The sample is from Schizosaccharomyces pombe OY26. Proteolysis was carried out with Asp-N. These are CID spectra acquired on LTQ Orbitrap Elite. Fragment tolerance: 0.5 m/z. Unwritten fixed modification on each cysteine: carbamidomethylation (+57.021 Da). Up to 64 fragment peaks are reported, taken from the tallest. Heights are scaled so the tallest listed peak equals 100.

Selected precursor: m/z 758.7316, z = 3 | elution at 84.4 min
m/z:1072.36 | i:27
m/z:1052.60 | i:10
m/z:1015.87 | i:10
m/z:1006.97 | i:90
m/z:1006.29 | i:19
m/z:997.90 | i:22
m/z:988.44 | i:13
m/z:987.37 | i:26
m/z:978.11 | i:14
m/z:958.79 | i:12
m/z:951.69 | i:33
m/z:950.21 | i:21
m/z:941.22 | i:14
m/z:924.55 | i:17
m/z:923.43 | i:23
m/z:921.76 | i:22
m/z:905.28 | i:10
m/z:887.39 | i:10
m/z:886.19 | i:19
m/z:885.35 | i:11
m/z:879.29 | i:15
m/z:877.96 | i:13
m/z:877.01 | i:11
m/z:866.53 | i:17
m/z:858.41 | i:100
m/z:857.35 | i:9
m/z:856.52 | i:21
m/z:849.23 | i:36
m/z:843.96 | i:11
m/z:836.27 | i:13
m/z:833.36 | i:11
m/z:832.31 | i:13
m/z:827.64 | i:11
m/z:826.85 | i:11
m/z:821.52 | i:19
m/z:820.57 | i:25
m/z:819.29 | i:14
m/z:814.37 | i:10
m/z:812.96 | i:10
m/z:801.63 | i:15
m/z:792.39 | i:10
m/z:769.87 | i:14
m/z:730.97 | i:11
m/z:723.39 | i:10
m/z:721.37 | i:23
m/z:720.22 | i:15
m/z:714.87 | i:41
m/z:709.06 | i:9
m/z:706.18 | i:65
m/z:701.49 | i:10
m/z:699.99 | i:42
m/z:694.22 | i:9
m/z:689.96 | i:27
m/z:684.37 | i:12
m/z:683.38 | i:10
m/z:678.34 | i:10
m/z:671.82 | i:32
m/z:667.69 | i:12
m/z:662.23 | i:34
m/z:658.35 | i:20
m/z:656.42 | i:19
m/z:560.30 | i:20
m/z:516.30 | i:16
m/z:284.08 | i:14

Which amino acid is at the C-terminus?
L/I, that is, leucine or isoleucine.

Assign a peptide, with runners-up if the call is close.
DSVAGAKAKLEECNKLPSIMI 0.99

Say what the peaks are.
560.30 y5 | 667.69 y11(2+) | 951.69 y17(2+) | 987.37 y18(2+) | 858.41 b16(2+) | 950.21 b18(2+) | 1006.97 b19(2+) | 1072.36 b20(2+) | 284.08 b3-18 | 683.38 b8-17 | 849.23 b16-18(2+) | 801.63 y7 or b15(2+)

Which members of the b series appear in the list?
b16, b18, b19 and b20.

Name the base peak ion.
The peak at m/z 858.41 is b16(2+): the first 16 residues (DSVAGAKAKLEECNKL), charge 2+.

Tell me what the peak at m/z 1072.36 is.
That peak, m/z 1072.36, is b20(2+): the first 20 residues (DSVAGAKAKLEECNKLPSIM), charge 2+.

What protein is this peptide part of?
Putative phospho-2-dehydro-3-deoxyheptonate aldolase (SPAC24H6.10c, Q09755), residues 259 to 279.